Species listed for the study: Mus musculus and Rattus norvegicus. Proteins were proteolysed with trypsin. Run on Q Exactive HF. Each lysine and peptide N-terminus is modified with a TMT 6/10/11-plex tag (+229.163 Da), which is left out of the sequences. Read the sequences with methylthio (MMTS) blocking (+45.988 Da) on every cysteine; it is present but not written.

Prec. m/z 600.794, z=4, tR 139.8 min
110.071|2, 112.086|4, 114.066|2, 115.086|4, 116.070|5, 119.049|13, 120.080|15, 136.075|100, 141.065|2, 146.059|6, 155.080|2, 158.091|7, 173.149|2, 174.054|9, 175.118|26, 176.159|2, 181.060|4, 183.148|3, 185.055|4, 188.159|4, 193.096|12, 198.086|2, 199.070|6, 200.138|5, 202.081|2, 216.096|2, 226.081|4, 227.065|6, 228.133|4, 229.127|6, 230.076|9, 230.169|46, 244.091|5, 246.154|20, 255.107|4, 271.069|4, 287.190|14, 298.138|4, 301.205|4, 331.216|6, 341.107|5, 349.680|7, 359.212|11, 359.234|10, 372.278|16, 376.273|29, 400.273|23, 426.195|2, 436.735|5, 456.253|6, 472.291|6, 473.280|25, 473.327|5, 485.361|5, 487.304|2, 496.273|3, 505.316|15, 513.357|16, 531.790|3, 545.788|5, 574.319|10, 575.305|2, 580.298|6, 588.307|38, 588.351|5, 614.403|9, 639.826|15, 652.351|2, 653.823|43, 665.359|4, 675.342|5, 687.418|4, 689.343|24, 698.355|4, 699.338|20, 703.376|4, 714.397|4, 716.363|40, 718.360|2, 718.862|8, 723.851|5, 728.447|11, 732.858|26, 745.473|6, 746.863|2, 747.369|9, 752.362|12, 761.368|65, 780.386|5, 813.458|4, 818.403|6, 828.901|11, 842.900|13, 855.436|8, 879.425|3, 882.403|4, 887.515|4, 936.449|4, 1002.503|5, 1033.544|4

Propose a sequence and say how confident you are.
ELEDRFASEASGYQDNIAR
Estimated confidence: very high

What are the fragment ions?
136.08: Imm-Y
761.37: b12++
230.17: whole tag
653.82: b9++
716.36: b4+
588.31: y5+
732.86: b11++
175.12: y1+
473.28: y4+
689.34: b10++
246.15: y2+
699.34: y6-NH3+
120.08: Imm-F
842.90: b13++
752.36: b12-H2O++
359.21: b1+
359.23: y3+
230.08: int DN
855.44: b5-NH3+
158.09: y1-NH3+
349.68: y6-H2O++
229.13: y2-NH3+
472.29: b2+
456.25: y4-NH3+
331.22: a1+
580.30: b8-H2O++
723.85: b11-H2O++
1002.50: b6-NH3+
436.74: b5++
200.14: int NI-CO
244.09: int QD
545.79: b7++
936.45: y8+
228.13: int NI
698.36: b4-H2O+
112.09: Imm-R-NH3
879.43: y7+
216.10: int ASG
198.09: int ASG-H2O
202.08: int DN-CO

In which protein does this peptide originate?
Desmin (Des, P48675, Rattus norvegicus), residues 350 to 368.